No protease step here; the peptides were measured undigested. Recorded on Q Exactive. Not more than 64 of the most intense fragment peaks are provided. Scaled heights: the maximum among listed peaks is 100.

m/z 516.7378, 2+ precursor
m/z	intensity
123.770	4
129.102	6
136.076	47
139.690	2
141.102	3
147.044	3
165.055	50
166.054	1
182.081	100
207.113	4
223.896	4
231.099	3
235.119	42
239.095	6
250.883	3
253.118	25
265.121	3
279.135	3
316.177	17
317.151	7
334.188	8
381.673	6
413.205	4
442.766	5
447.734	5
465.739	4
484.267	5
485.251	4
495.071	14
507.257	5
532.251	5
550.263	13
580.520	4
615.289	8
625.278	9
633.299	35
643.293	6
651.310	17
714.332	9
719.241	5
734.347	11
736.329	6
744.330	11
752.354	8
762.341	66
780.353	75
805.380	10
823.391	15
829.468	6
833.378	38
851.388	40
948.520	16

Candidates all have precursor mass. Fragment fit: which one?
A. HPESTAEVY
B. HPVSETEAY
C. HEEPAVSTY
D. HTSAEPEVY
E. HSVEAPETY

Candidate B, HPVSETEAY. Counting the matched b and y ions gives 3 for A, 8 for B, 2 for C, 2 for D and 2 for E.

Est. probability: 99%
What each peak is: 182.08 y1, 780.35 b7, 762.34 b7-H2O, 136.08 imm. Y, 235.12 b2, 851.39 b8, 833.38 b8-H2O, 633.30 b6-H2O, 253.12 y2, 651.31 b6, 316.18 b3-H2O, 823.39 a8, 550.26 b5, 752.35 a7, 334.19 b3, 317.15 b6-H2O++, 381.67 b7-H2O++, 643.29 PVSETE internal, 532.25 b5-H2O, 413.21 PVSE internal, 231.10 ET internal